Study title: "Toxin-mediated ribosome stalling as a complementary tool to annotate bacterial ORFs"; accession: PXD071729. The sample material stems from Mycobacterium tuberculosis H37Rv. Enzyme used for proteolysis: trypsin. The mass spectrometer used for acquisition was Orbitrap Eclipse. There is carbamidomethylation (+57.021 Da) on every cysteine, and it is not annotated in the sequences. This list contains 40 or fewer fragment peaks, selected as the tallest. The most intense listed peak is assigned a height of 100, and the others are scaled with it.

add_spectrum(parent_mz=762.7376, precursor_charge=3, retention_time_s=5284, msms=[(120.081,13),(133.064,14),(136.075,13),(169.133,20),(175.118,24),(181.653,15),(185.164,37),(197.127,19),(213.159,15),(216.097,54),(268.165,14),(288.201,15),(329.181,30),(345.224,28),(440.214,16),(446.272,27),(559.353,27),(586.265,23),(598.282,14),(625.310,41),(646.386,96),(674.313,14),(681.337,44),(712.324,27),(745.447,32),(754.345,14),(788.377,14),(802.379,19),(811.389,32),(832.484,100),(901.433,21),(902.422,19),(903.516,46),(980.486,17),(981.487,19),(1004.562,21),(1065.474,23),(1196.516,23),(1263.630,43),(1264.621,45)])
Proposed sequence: LVPVAGDSAGGVGSDTASVSLTGIR [99%]
Modifications: none
Precursor mass error: +2.0 ppm
Explained intensity: 62%
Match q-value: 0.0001
Taxon: Mycobacterium tuberculosis
Measured neutral mass: 2285.191 Da
Identified fragments:
169.133,int(VP-CO)
175.118,y1
185.164,a2
197.127,int(VP)
213.159,b2
216.097,int(SAG)
268.165,int(PVA)
288.201,y2
345.224,y3
440.214,int(PVAGD)
446.272,y4
559.353,y5
646.386,y6
745.447,y7
832.484,y8
903.516,y9
980.486,y22-NH3++
1004.562,y10
1263.630,y13
1264.621,b15-H2O